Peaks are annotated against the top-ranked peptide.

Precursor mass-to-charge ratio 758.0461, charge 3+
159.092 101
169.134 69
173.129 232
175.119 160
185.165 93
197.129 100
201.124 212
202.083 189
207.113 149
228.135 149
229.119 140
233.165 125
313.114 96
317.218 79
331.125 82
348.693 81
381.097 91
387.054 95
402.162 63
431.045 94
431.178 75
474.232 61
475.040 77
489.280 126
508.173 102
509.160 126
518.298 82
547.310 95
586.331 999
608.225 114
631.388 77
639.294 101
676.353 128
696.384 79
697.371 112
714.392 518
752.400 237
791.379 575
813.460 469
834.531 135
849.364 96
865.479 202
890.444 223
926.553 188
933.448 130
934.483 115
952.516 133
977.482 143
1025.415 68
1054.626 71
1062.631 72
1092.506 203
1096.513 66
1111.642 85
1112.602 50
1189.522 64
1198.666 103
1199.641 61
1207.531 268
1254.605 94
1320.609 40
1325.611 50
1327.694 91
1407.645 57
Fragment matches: y7+ = 791.379, y11+ = 1207.531, b6+ = 752.400, y8+ = 890.444, y10+ = 1092.506, b7+ = 865.479, a2+ = 207.113, y9+ = 977.482, b8+ = 952.516, y6+ = 676.353, y5+ = 547.310, int(KEFL) = 518.298, y3+ = 317.218, int(SLDD) = 431.178, y11-H2O+ = 1189.522, b4-H2O+ = 474.232, y13+ = 1407.645, y12+ = 1320.609
Likeliest peptide: SFKEFLLSLDDSVDETEAVK - 99%
Formula: C101H158N22O37
Intensity explained: 30%
Bonds covered: 11 of 19
Protein's organism: Mus musculus
Precursor neutral mass: 2271.116 Da

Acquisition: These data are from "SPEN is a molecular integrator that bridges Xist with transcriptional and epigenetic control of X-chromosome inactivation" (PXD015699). The material is from Mus musculus. Conditions of this sample: material: nuclear extract; extract: GFP-trap immunoprecipitate. The digest was prepared with trypsin. The mass spectrometer used was Q Exactive HF-X, with HCD as the fragmentation method.